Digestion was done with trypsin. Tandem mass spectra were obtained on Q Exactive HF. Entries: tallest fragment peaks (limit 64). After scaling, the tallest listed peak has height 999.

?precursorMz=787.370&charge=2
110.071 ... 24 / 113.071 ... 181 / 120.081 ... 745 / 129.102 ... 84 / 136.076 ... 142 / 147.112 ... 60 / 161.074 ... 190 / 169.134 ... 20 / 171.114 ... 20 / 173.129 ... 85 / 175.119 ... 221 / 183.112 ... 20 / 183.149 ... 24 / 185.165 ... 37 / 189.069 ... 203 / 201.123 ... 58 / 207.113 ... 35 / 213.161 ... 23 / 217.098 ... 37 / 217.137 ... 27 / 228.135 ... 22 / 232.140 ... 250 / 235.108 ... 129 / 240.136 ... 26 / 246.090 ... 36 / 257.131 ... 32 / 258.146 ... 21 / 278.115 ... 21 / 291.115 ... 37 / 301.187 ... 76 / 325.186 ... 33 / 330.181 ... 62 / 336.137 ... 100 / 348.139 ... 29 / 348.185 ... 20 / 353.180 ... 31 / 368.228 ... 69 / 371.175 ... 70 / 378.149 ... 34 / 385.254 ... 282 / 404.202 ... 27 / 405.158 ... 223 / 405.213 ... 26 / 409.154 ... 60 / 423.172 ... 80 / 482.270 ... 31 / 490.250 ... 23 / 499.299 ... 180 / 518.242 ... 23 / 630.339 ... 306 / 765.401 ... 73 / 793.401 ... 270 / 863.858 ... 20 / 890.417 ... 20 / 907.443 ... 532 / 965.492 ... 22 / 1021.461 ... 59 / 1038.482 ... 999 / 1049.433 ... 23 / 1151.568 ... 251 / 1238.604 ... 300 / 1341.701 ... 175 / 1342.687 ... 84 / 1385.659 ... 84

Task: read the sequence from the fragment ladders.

Precursor m/z = 787.370, charge = 2+, neutral mass = 1572.725 Da.

y series (read from the C-terminus; start 19.018, water plus a proton):
y1 175.119: +156.101 = R
y3 385.254: +210.135 = a gap (could be L/I + P, in either order)
y4 499.299: +114.045 = N
y5 630.339: +131.040 = M
y6 793.401: +163.062 = Y
y7 907.443: +114.042 = N
y8 1038.482: +131.039 = M
y9 1151.568: +113.086 = L/I
y10 1238.604: +87.036 = S
y11 1385.659: +147.055 = F
Intact peptide (MH+) less the final y ion: 188.07 = a gap (could be G + M, or S + T, in either order)

b ions read from the N-terminal end; the starting point is a proton (1.007):
b2 189.069: +188.062 = a gap (could be G + M, or S + T, in either order)
b3 336.137: +147.068 = F
b4 423.172: +87.035 = S

Putting the steps together: <gap 188.062>FSLMNYMN<gap 210.135>R. This is not a full sequence. Read L as L or I.

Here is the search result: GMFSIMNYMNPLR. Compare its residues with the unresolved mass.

188.062 Da is GM, whose residues add up to 188.062.
210.135 Da is PL, whose residues add up to 210.137.
Whole peptide: calculated 1572.725 Da, measured 1572.725.

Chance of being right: 0.99
Fragment matches: y8 1038.482 | Imm-F 120.081 | y7 907.443 | y5 630.339 | y10 1238.604 | y3 385.254 | y6 793.401 | y9 1151.568 | b4-H2O 405.158 | y1 175.119 | b2 189.069 | a2 161.074 | y4 499.299 | Imm-Y 136.076 | int. FS 235.108 | b3 336.137 | int. SI-CO 173.129 | y11 1385.659 | b4 423.172 | y3-NH3 368.228 | int. MNY 409.154 | y8-NH3 1021.461 | int. SI 201.123 | int. FS-H2O 217.098 | int. MN 246.090 | int. FS-CO 207.113 | int. NPL 325.186 | y4-NH3 482.270 | b5-H2O 518.242 | int. NY 278.115 | y7-NH3 890.417 | int. SI-H2O 183.112